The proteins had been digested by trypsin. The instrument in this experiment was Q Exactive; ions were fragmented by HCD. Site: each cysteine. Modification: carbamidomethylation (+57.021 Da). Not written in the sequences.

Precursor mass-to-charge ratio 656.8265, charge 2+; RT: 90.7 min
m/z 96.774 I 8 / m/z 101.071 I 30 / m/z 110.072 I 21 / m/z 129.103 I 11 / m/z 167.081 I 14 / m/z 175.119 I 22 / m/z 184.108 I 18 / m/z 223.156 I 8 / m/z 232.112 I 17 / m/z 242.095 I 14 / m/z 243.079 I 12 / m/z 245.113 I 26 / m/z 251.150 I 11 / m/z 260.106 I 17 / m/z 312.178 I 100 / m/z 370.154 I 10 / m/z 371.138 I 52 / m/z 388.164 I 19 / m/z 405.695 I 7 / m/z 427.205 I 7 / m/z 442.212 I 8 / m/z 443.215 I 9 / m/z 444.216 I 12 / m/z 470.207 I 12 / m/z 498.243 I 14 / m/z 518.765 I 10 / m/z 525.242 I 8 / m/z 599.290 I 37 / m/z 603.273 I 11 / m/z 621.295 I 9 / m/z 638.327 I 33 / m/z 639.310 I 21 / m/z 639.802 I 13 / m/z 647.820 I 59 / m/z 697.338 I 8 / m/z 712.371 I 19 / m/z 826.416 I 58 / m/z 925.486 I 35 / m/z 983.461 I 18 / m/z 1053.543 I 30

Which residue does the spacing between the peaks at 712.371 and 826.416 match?
The distance between the peaks is 114.045, which fits the residue mass of asparagine (N), 114.043.

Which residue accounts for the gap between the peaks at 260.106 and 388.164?
The two peaks differ by 128.058; this matches glutamine (Q), residue mass 128.059.

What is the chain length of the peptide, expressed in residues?
Peptide length = 11 residues.

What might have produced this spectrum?
QMQVNLTADHR
Match probability: 0.99
Competing matches: nothing close

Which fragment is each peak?
101.071 = a1 | 110.072 = imm. H | 175.119 = y1 | 232.112 = a2 | 242.095 = b2-H2O | 243.079 = b2-NH3 | 260.106 = b2 | 312.178 = y2 | 370.154 = b3-H2O | 371.138 = b3-NH3 | 388.164 = b3 | 427.205 = y3 | 470.207 = b4-NH3 | 498.243 = y4 | 518.765 = y9-NH3++ | 599.290 = y5 | 647.820 = precursor-H2O++ | 697.338 = b6-NH3 | 712.371 = y6 | 826.416 = y7 | 925.486 = y8 | 983.461 = b9-H2O | 1053.543 = y9

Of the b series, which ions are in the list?
b2 and b3.

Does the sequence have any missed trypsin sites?
No missed sites.

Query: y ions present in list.
y1, y2, y3, y4, y5, y6, y7, y8 and y9.